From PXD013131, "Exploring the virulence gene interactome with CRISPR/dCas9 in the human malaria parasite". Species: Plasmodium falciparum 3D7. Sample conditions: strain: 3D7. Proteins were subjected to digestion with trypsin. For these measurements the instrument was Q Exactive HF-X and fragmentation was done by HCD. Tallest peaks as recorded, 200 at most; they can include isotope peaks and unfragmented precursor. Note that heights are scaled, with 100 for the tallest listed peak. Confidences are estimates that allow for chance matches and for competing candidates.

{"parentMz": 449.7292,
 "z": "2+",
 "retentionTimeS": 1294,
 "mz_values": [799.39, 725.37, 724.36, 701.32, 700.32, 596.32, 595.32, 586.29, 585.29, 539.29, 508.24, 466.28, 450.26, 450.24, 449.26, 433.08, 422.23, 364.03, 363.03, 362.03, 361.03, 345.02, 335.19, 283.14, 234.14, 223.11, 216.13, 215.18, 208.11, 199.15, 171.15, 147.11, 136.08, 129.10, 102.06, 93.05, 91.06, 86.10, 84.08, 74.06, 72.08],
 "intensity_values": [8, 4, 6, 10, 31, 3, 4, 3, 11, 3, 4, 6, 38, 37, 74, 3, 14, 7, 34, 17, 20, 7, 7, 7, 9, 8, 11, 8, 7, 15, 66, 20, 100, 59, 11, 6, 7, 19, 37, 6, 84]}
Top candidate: VVDYSTSK
ID confidence: 0.99
Molecular formula: C39H63N9O15 | Calculated monoisotopic mass: 897.4444 Da | Cleavages seen: 7 of 7 | Taxon: Plasmodium falciparum
Annotation:
m/z 147.11: y1
m/z 234.14: y2
m/z 335.19: y3
m/z 422.23: y4
m/z 585.29: y5
m/z 700.32: y6
m/z 799.39: y7
m/z 199.15: b2
m/z 129.10: y1-H2O
m/z 216.13: y2-H2O
m/z 171.15: a2
m/z 72.08: immonium V
m/z 74.06: immonium T
m/z 84.08: immonium K-NH3
m/z 136.08: immonium Y
m/z 586.29: y5 M+1
m/z 701.32: y6 M+1
Likely co-fragmented peptide: YSKEIEEYRK/3 at m/z 448.90, with y3 466.28, b4 508.24, y4 595.32, y5 724.36